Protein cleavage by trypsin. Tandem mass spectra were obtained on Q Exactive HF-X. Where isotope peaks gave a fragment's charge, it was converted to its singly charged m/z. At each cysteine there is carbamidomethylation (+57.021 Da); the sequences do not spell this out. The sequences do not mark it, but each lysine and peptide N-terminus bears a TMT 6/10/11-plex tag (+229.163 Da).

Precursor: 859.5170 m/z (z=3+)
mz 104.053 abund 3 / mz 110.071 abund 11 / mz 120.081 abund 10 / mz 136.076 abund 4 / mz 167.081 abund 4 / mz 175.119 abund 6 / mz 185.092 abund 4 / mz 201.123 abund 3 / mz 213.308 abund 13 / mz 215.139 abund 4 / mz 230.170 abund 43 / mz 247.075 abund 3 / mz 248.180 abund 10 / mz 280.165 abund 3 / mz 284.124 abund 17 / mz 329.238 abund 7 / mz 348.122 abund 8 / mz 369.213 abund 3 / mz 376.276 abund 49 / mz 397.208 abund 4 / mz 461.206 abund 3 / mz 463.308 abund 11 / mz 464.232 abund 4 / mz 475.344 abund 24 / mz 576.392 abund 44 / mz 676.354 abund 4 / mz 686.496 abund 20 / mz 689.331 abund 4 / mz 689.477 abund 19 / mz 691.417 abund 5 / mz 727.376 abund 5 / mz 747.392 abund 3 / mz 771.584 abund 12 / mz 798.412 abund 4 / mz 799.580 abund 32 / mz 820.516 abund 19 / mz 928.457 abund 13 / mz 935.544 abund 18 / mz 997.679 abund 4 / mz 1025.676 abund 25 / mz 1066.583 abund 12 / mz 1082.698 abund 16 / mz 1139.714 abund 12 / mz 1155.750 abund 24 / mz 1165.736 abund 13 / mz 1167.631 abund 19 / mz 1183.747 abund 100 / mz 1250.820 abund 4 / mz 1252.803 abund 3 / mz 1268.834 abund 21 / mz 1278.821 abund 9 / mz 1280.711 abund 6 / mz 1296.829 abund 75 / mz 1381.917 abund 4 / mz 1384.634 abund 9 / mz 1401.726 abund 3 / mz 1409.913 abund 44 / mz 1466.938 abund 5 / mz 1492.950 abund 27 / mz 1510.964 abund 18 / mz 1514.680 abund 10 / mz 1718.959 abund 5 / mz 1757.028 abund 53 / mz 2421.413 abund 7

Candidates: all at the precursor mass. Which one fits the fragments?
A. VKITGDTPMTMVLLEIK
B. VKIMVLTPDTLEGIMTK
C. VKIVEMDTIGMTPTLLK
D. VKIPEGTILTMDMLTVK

VKIPEGTILTMDMLTVK, option D.

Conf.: 99%
Fragment ions:
imm. M: 104.053
int TV: 201.123
int TI: 215.139
cleaved tag: 230.170
int MD: 247.075
int PEG: 284.124
b_1: 329.238
int TMD: 348.122
y_1: 376.276
int IPEG: 397.208
int LTMD: 461.206
y_2: 475.344
y_3: 576.392
b_2: 686.496
y_4: 689.477
a_3: 771.584
b_3: 799.580
y_5: 820.516
y_6: 935.544
a_5: 997.679
b_5: 1025.676
y_7: 1066.583
b_6: 1082.698
a_7: 1155.750
b_7-H2O: 1165.736
y_8: 1167.631
b_7: 1183.747
a_8: 1268.834
b_8-H2O: 1278.821
y_9: 1280.711
b_8: 1296.829
a_9: 1381.917
b_9: 1409.913
b_10-H2O: 1492.950
b_10: 1510.964
b_12: 1757.028